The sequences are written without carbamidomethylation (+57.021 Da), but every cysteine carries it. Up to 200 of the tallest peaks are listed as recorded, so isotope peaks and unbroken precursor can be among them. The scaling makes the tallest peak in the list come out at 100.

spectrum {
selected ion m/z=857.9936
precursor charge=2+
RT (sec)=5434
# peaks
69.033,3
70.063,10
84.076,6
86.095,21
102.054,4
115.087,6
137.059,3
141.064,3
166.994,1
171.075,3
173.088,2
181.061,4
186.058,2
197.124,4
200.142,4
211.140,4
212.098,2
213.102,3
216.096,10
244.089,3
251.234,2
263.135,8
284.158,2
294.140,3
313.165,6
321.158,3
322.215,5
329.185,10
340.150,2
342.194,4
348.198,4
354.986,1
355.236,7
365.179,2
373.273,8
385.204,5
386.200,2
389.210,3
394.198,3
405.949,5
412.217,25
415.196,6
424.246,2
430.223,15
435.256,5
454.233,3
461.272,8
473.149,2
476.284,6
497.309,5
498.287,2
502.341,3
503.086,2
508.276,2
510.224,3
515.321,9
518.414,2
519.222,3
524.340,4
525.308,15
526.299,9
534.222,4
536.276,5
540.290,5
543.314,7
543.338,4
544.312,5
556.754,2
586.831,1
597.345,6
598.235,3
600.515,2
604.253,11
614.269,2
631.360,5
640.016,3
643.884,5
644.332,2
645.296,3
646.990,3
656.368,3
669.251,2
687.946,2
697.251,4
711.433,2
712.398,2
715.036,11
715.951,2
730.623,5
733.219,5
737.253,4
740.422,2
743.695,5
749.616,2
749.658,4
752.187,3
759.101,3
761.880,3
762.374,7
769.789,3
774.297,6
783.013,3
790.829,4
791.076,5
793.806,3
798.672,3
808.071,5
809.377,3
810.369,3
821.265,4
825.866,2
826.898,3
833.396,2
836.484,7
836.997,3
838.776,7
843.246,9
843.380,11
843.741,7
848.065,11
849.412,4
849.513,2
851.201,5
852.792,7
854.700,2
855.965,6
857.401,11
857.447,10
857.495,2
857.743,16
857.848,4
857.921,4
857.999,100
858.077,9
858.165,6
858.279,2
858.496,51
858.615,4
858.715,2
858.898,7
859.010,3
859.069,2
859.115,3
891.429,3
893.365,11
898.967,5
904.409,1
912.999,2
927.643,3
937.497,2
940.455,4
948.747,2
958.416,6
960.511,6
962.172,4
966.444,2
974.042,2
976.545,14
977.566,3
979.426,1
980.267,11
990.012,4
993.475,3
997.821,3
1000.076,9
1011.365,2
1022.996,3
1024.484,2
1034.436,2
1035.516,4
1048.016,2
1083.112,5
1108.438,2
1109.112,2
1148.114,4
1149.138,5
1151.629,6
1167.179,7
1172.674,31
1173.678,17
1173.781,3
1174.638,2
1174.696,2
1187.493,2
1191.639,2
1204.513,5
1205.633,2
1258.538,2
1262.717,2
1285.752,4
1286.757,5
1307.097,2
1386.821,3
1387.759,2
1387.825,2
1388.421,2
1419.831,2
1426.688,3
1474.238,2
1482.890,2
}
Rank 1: TNLTLPVPAFTVISGGK
How sure: 90%
Elemental formula: C79H131N19O23
Calculated mass: 1713.9665 Da
Mass error: +3.6 ppm
Explained intensity: 21%
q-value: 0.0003
From protein: phosphopyruvate hydratase (L484_022084, W9SDX6)
Position in protein: 183-199
Order taken from the database: T1-N2, P6-V7, A9-V12, I13-K17
Peak assignments: 1172.674 (y12), 412.217 (b4-18), 86.095 (immonium L/I), 1173.678 (y12 isotope), 525.308 (b5-18), 430.223 (b4), 976.545 (y10), 329.185 (b3), 216.096 (b2), 70.063 (immonium P), 515.321 (a5), 461.272 (y5), 543.314 (b5), 836.484 (b8), 544.312 (b5 isotope), 1286.757 (y13 isotope), 1285.752 (y13), 1386.821 (y14), 1387.825 (y14 isotope), 586.831 (y12^2)

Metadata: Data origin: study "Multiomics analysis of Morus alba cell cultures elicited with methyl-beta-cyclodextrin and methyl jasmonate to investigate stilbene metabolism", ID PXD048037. The sample originates from Morus alba. Sample conditions: material: suspension culture cells; extract: total protein, phenol extraction, tryptic digest; time: 72 h. The protein sample was treated with trypsin for digestion. Setup: 6550 iFunnel Q-TOF LC/MS, CID.